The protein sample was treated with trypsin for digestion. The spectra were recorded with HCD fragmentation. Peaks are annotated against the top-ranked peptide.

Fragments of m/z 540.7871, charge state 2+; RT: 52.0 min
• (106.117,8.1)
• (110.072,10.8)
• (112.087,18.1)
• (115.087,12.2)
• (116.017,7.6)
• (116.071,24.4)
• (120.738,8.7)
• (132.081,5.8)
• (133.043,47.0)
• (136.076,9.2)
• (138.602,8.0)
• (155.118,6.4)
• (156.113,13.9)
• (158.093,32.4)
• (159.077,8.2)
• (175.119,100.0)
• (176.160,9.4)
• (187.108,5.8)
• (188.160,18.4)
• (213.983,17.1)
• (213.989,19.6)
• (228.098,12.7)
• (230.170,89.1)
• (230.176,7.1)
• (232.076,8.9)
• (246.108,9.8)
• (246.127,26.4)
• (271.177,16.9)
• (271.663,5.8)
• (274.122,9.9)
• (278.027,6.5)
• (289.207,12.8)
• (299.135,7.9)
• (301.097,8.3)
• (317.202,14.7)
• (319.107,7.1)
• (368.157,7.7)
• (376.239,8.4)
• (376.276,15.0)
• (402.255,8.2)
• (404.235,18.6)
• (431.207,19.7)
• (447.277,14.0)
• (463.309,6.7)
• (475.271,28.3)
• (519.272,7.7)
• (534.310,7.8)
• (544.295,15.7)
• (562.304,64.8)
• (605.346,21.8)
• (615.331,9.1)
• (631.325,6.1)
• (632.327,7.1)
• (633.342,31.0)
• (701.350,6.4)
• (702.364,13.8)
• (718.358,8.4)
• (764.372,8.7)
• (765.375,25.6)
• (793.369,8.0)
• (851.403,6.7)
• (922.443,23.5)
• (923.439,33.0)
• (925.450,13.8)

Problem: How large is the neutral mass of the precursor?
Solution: 1079.560 Da [(m/z − 1.00728) × 2].

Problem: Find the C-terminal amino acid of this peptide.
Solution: Arginine, R.

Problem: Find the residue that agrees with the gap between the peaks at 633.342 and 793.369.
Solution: Gap of 160.027 observed, consistent with residue mass 160.031 for cysteine (C) with carbamidomethylation.

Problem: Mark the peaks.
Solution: y1 +R at 175.119, y4 +AC[Carbamidomethyl]L at 519.272, y7 +SAS at 764.372, b1 +[TMT6plex]-S at 317.202, b2 +S at 404.235, b3 +A at 475.271, b4 +S at 562.304, b5 +A at 633.342, b6 +C[Carbamidomethyl] at 793.369, y1-NH3 at 158.093, y2-NH3 at 271.177, y3-NH3 at 431.207, b4-H2O at 544.295, b5-H2O at 615.331, a1 at 289.207, a2 at 376.239, a3 at 447.277, a4 at 534.310, a5 at 605.346, a6 at 765.375, internal SAS-H2O at 228.098, internal SAS at 246.108, internal SAC[Carbamidomethyl]-H2O at 301.097, internal SAC[Carbamidomethyl] at 319.107, R-NH3 immonium at 112.087, C(cam) immonium at 133.043, tag ion at 230.170

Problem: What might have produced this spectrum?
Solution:
* [TMT6plex]-SSASAC[Carbamidomethyl]LR: 99%

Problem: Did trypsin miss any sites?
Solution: Missed cleavages: none.

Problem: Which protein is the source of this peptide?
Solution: Protein no-on-transient A (nonA, Q04047), residues 427 to 434; number of other genes with the same peptide: 2.

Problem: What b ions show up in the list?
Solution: b1, b2, b3, b4, b5 and b6.

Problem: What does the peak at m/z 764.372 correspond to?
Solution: At m/z 764.372 the ion is y7, which denotes the last 7 residues (SASACLR), charge 1+.